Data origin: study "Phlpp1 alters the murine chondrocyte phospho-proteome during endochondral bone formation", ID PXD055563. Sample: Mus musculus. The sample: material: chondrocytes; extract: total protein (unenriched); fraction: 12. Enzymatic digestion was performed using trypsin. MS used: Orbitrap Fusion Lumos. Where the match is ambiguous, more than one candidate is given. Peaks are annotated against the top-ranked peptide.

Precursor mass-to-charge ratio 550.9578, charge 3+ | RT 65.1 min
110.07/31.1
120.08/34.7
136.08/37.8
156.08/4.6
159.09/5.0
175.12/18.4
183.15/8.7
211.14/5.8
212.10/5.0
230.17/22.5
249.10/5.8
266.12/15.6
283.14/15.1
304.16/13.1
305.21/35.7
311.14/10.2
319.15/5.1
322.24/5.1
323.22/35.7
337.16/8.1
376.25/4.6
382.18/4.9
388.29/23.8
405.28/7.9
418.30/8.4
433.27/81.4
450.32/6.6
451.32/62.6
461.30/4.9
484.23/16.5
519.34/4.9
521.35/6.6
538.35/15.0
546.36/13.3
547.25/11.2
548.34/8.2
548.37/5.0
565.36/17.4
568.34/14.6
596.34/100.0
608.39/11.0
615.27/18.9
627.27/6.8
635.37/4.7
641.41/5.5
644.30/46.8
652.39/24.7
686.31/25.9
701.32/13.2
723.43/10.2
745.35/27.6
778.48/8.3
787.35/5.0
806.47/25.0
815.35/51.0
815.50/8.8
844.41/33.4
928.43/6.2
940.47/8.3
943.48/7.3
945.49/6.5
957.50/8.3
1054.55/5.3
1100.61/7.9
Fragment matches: 451.32 y1 +K(tmtpro), 565.36 y2 +N, 652.39 y3 +S, 723.43 y4 +A, 266.12 b2 +HQ, 337.16 b3 +A, 484.23 b4 +F, 615.27 b5 +M, 686.31 b6 +A, 815.35 b7 +E, 928.43 b8 +L, 548.34 y2-NH3, 635.37 y3-NH3, 249.10 b2-NH3, 319.15 b3-H2O, 787.35 a7, 110.07 imm(H), 120.08 imm(F), 305.21 tag ion
Ranked matches: {"HQAFMAELASNK(tmtpro)": "99%"}
Mods: a TMTpro tag on K12
Taxon: Mus musculus
Measured neutral mass: 1649.852 Da
Residues whose order the peaks leave open: H1-Q2